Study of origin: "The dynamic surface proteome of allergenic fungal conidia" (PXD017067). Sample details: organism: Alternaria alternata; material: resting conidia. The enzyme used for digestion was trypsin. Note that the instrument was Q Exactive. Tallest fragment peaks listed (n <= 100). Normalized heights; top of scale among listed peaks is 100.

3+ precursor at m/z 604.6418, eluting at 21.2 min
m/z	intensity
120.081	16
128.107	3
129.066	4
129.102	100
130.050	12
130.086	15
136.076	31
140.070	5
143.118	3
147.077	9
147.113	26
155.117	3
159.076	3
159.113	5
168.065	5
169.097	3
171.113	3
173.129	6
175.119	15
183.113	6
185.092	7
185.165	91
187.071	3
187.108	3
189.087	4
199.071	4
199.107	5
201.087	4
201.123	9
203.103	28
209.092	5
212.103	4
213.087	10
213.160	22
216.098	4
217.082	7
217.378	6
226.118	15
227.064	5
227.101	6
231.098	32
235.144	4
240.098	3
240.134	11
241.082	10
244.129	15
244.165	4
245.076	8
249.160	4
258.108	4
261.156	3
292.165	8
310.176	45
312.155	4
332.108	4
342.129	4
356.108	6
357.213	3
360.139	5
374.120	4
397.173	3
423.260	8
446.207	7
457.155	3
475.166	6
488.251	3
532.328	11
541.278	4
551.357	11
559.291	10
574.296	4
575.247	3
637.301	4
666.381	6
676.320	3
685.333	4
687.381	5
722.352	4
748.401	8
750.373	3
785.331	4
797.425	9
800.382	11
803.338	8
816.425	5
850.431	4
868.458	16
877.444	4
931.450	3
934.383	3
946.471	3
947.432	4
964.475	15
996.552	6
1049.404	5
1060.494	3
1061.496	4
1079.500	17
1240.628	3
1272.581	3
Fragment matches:
147.113 → y1 +K
310.176 → y2 +Y
423.260 → y3 +I
551.357 → y4 +K
666.381 → y5 +D
797.425 → y6 +M
868.458 → y7 +A
996.552 → y8 +K
1240.628 → y10 +DE
685.333 → y11++ +E
800.382 → y13++ +TE
213.160 → b2 +IV
129.102 → y1-H2O
130.086 → y1-NH3
292.165 → y2-H2O
147.077 → y2-NH3++
185.165 → a2
342.129 → int(TEE-H2O)
356.108 → int(EED-H2O)
357.213 → int(DKI)
360.139 → int(TEE)
374.120 → int(EED)
446.207 → int(KAMD)
475.166 → int(TEED)
488.251 → int(MDKI)
136.076 → Imm-Y
Matches:
#1 IVTEEDEKAMDKIYK - 99%
PTMs: none; Chemical formula: C79H130N18O28S; Monoisotopic mass: 1810.9023 Da; Intensity explained: 49%; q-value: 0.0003